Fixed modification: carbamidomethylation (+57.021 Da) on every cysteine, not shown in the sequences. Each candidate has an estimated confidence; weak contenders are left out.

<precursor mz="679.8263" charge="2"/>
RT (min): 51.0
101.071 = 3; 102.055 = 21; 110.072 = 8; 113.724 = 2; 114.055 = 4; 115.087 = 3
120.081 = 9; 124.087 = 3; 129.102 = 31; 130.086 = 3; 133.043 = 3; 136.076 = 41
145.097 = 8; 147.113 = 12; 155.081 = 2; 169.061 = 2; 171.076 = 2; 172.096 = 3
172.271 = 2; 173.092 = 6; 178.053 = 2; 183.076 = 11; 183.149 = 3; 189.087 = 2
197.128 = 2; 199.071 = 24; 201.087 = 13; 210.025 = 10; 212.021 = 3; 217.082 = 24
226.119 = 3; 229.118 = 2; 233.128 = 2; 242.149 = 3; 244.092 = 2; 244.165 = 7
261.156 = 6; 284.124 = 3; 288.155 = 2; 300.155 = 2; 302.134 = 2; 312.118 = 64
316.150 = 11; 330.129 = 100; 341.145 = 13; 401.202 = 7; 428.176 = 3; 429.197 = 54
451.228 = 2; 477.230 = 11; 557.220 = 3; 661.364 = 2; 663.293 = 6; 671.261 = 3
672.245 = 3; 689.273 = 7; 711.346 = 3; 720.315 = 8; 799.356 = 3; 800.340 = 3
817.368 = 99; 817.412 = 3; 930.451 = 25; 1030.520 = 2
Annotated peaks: imm(E) 102.055; b1 114.055; y1-18 129.102; y1-17 130.086; y1 147.113; internal PG 155.081; a2 173.092; b2-18 183.076; internal SE-28 189.087; internal SE-18 199.071; b2 201.087; internal SE 217.082; internal EV 229.118; internal EN 244.092; y2 261.156; a3 302.134; b3-18 312.118; internal SEV 316.150; b3 330.129; internal PGGE 341.145; a4 401.202; internal PGGES 428.176; b4 429.197; y4 477.230; internal PGGESE 557.220; y6 663.293; y7 720.315; y8-18 799.356; y8-17 800.340; y8 817.368; y9 930.451
Likeliest peptide: (ac)-ASEVLPGGESENK - almost certain, 99%
PTMs: acetylation on the N-terminus | Matched intensity: 79% | Cleavages seen: 10 of 12 | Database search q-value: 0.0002 | Order taken from the database: G8-E9, S10-E11

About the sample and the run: Enzymatic digestion was performed using trypsin. Instrument of acquisition: Q Exactive.